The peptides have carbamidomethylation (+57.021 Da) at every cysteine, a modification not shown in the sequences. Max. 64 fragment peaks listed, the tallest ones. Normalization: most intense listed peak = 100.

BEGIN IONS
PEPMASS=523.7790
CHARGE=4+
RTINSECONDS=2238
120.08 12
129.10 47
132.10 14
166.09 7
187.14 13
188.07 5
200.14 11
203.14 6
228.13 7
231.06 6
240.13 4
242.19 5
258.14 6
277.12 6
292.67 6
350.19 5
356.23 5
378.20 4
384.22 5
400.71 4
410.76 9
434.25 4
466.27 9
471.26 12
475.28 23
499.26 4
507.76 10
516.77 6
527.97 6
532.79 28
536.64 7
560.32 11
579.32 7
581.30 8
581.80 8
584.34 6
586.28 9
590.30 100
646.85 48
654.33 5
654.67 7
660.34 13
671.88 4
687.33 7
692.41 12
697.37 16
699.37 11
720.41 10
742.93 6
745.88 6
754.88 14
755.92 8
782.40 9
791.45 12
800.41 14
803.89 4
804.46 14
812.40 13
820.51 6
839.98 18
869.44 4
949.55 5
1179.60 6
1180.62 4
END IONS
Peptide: IKNLDDTIDDEKLRKEF
Estimated probability: 0.99
Modifications: none
Chemical formula: C91H150N24O32
Explained intensity: 64%
Backbone bonds with an ion: 14 of 16
From protein: Polyadenylate-binding protein 4 (PABPC4, Q13310)
Protein's organism: Homo sapiens
Residues the ladder does not order: R14-E16
Identified fragments: F immonium (120.08), y1 (166.09), int(NL-CO) (200.14), int(NL) (228.13), int(DD) (231.06), int(EK-H2O) (240.13), b2 (242.19), int(EK) (258.14), y2-H2O (277.12), b5++ (292.67), b6++ (350.19), b3 (356.23), b7++ (400.71), y6++ (410.76), y7-H2O++ (466.27), int(KNLD) (471.26), y7++ (475.28), y8++ (532.79), y4 (579.32), y9-H2O++ (581.30), y9-NH3++ (581.80), b5 (584.34), y9++ (590.30), y10++ (646.85), y16+++ (660.34), y5 (692.41), y11++ (697.37), b6 (699.37), y12-H2O++ (745.88), y12++ (754.88), b7-H2O (782.40), b7 (800.41), y13++ (812.40), y7 (949.55), y9 (1179.60)

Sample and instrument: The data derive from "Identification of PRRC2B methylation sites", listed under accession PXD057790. Organism: Homo sapiens. Conditions of this sample: strain: HEK 293T; extract: chymotrypsin digest. Enzyme used for proteolysis: chymotrypsin. Note that the data were acquired on Q Exactive with HCD fragmentation.